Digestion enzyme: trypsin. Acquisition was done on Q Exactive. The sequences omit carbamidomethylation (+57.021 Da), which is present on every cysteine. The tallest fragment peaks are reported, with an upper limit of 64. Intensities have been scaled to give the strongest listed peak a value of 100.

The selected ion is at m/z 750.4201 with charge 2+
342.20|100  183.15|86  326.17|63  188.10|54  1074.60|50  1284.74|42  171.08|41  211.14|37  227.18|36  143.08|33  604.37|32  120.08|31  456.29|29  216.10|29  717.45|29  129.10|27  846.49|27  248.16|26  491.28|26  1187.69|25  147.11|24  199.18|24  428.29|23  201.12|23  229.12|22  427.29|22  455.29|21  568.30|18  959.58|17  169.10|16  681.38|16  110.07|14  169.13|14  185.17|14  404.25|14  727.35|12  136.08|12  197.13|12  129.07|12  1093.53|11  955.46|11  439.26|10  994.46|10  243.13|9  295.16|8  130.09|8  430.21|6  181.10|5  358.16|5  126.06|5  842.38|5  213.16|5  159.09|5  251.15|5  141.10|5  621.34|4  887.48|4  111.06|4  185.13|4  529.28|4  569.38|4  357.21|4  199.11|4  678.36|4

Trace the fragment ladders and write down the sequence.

In neutral form, the 2+ precursor at m/z 750.4201 has a mass of 1498.826 Da.

y series, C-terminal residue first, counted from water plus a proton (19.018):
y1 147.11: +128.09 = K
y2 248.16: +101.05 = T
y? 404.25: +156.09 = possibly R, or G + V (order not shown)
y? 491.28: +87.03 = S
y? 604.37: +113.09 = L/I
y? 717.45: +113.08 = L/I
y? 846.49: +129.04 = E
y? 959.58: +113.09 = L/I
y? 1074.60: +115.02 = D
y? 1187.69: +113.09 = L/I
y? 1284.74: +97.05 = P
Gap from the last y ion to MH+: 215.09 = possibly N + T, or Q + S (order not shown)

Result: <gap 215.09>PLDLELLS<gap 156.09>TK, incomplete where a mass is shown. Mass does not tell L from I, so L stands for either.

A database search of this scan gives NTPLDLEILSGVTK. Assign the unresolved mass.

NT accounts for the 215.09 gap (calc. 215.091).
GV accounts for the 156.09 gap (calc. 156.090).
The whole peptide comes to 1498.824 Da, against 1498.826 measured.

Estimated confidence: 99%
Explained peaks: 342.20 int(LDL); 326.17 int(PLD); 188.10 a2; 1074.60 y10; 1284.74 y12; 604.37 y6; 216.10 b2; 717.45 y7; 129.10 y1-H2O; 846.49 y8; 248.16 y2; 491.28 y5; 1187.69 y11; 147.11 y1; 568.30 int(PLDLE); 959.58 y9; 681.38 int(PLDLEI); 404.25 y4; 439.26 int(PLDL); 130.09 y1-NH3; 358.16 int(DLE); 357.21 int(LSGV)